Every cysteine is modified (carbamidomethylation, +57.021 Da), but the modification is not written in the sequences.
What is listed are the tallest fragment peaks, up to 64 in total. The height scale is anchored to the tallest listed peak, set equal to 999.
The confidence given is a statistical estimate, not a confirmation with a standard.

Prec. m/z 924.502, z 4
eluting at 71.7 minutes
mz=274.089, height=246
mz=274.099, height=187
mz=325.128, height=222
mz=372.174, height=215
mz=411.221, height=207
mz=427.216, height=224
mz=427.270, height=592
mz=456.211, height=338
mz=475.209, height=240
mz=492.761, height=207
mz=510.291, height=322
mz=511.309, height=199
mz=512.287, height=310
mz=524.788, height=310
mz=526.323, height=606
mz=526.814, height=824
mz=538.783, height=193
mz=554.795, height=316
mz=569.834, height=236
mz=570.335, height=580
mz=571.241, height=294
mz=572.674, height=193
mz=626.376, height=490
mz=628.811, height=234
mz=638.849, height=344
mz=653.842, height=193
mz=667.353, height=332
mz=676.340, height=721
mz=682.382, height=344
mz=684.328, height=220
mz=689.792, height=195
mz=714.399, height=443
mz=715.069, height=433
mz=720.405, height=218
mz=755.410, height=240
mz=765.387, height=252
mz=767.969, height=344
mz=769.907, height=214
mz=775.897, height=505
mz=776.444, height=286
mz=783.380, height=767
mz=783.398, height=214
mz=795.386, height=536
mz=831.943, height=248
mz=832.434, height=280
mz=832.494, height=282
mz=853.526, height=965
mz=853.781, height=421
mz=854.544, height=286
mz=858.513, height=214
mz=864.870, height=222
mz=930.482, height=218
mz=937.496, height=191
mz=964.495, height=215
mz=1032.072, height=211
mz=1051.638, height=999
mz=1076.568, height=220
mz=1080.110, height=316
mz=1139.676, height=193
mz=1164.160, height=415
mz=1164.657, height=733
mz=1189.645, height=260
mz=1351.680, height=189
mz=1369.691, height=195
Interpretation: none found

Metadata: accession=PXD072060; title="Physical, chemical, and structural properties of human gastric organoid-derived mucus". Species in the dataset: Homo sapiens and Sus scrofa domesticus. Recorded for this sample: material: bioengineered gastric mucus (organoid air-liquid interface monolayer); strain: gastric organoid. The proteins underwent trypsin digestion. Spectra were acquired on Bruker Daltonics timsTOF series.